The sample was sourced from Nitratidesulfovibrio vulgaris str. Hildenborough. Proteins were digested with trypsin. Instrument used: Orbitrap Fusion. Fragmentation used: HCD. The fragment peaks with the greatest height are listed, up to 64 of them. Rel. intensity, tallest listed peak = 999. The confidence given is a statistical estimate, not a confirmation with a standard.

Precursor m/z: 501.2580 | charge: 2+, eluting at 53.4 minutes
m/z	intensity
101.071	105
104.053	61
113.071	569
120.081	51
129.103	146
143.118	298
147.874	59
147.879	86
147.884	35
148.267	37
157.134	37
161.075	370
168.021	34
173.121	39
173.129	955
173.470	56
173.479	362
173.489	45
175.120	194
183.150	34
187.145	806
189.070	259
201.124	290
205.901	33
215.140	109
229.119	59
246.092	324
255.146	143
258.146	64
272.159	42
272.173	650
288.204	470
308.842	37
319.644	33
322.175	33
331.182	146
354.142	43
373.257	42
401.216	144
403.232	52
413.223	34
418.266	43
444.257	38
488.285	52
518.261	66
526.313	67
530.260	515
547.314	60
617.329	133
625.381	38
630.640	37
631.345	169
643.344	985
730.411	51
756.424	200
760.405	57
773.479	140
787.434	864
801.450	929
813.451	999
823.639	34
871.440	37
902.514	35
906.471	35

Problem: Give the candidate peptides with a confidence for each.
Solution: GMGLLEEPR [confident]

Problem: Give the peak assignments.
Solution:
104.053,imm(M)
161.075,a2
175.120,y1
189.070,b2
246.092,b3
255.146,y2-NH3
272.173,y2
322.175,y5++
401.216,y3
530.260,y4
643.344,y5
756.424,y6
813.451,y7
Likely also present: TVGLIDDIR, 2+, precursor 501.29. Ions: b2 201.124, b3 258.146, y2 288.204, y3 403.232, y4 518.261, y5 631.345, y7 801.450